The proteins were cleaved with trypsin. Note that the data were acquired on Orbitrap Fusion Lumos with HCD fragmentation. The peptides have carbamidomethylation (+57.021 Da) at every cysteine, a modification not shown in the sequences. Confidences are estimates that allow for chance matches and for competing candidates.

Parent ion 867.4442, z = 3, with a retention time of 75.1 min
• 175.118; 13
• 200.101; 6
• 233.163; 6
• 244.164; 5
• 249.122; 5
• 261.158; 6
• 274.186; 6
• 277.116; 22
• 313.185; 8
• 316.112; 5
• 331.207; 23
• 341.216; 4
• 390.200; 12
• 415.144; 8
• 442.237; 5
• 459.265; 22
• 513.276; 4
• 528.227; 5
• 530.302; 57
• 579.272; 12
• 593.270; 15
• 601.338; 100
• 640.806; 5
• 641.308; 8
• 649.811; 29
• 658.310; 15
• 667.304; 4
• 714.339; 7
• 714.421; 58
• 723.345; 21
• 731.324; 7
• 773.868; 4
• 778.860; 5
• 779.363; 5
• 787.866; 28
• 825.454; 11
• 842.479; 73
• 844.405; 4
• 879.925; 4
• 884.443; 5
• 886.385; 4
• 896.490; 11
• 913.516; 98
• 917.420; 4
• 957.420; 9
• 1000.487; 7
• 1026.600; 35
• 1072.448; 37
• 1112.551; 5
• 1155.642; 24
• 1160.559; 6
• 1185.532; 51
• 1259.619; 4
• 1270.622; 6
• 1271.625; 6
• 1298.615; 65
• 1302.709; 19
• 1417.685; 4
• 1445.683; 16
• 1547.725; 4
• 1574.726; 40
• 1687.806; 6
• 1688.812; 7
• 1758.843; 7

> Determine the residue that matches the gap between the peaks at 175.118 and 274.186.
Subtraction gives 99.068, which matches the residue mass of valine (V) (99.068).

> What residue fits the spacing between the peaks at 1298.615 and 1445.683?
The spacing comes out at 147.068. That corresponds to phenylalanine (F), residue mass 147.068.

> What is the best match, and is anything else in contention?
#1 GEEVSRPSDDILFEIAQLAAQGVR	confident, 99%

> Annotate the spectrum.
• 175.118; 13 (y1)
• 200.101; 6 (internal-AQ)
• 233.163; 6 (internal-LF-CO)
• 244.164; 5 (n/a)
• 249.122; 5 (internal-FE-CO)
• 261.158; 6 (internal-LF)
• 274.186; 6 (y2)
• 277.116; 22 (internal-FE)
• 313.185; 8 (internal-IAQ)
• 316.112; 5 (b3)
• 331.207; 23 (y3)
• 341.216; 4 (n/a)
• 390.200; 12 (internal-LFE)
• 415.144; 8 (internal-PSDD)
• 442.237; 5 (y4-NH3)
• 459.265; 22 (y4)
• 513.276; 4 (y5-NH3)
• 528.227; 5 (internal-PSDDI)
• 530.302; 57 (y5)
• 579.272; 12 (n/a)
• 593.270; 15 (b11(2+))
• 601.338; 100 (y6)
• 640.806; 5 (b12-H2O(2+))
• 641.308; 8 (internal-PSDDIL)
• 649.811; 29 (b12(2+))
• 658.310; 15 (b6)
• 667.304; 4 (n/a)
• 714.339; 7 (b13-H2O(2+))
• 714.421; 58 (y7)
• 723.345; 21 (b13(2+))
• 731.324; 7 (n/a)
• 773.868; 4 (n/a)
• 778.860; 5 (b14-H2O(2+))
• 779.363; 5 (b14-H2O(2+) isotope)
• 787.866; 28 (b14(2+))
• 825.454; 11 (y8-NH3)
• 842.479; 73 (y8)
• 844.405; 4 (b15(2+))
• 879.925; 4 (b16(2+))
• 884.443; 5 (n/a)
• 886.385; 4 (n/a)
• 896.490; 11 (y9-NH3)
• 913.516; 98 (y9)
• 917.420; 4 (n/a)
• 957.420; 9 (b9)
• 1000.487; 7 (n/a)
• 1026.600; 35 (y10)
• 1072.448; 37 (b10)
• 1112.551; 5 (n/a)
• 1155.642; 24 (y11)
• 1160.559; 6 (n/a)
• 1185.532; 51 (b11)
• 1259.619; 4 (n/a)
• 1270.622; 6 (a12)
• 1271.625; 6 (a12 isotope)
• 1298.615; 65 (b12)
• 1302.709; 19 (y12)
• 1417.685; 4 (a13)
• 1445.683; 16 (b13)
• 1547.725; 4 (n/a)
• 1574.726; 40 (b14)
• 1687.806; 6 (b15)
• 1688.812; 7 (b15 isotope)
• 1758.843; 7 (b16)

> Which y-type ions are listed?
y1, y2, y3, y4, y5, y6, y7, y8, y9, y10, y11 and y12.

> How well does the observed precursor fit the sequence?
We calculate m/z 867.4487, so the error is -5.2 ppm.

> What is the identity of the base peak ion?
m/z 601.338 is due to y6, that is, the last 6 residues (AAQGVR), charge 1+.

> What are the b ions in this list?
b3, b6, b9, b10, b11, b12, b13, b14, b15 and b16.